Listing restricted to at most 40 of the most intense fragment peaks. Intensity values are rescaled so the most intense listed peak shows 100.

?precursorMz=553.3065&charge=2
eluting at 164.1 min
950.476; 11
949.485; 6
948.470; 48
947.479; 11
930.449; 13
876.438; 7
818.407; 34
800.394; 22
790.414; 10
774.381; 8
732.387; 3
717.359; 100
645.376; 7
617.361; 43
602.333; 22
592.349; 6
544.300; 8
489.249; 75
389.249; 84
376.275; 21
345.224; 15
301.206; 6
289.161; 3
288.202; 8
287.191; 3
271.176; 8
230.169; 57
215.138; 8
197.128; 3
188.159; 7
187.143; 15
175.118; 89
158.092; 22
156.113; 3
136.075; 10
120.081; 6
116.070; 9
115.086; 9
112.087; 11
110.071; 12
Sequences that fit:
* (tmt)-GSDIDTIR - 0.99
Modifications: a TMT 6/10/11-plex tag on the N-terminus
Molecular formula: C43[13C]4H81N12[15N]O17
Mass error: +0.6 ppm
Cleavages seen: 7 of 7
Organism: Chlamydomonas reinhardtii
Observed mass: 1104.598 Da
Residues whose order the peaks leave open: none
Assigned peaks: imm R-NH3 = 112.087, y1-NH3 = 158.092, y1 = 175.118, internal TI-CO = 187.143, internal TI-H2O = 197.128, internal TI = 215.138, whole tag = 230.169, y2-NH3 = 271.176, b1 = 287.191, y2 = 288.202, y3 = 389.249, b3 = 489.249, precursor-H2O 2+ = 544.300, b4 = 602.333, y5 = 617.361, b5 = 717.359, y6 = 732.387, a6 = 790.414, b6-H2O = 800.394, b6 = 818.407

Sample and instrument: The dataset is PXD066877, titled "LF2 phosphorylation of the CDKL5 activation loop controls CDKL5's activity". Species sampled: Chlamydomonas reinhardtii. Proteolysis: trypsin. MS/MS fragmentation: HCD.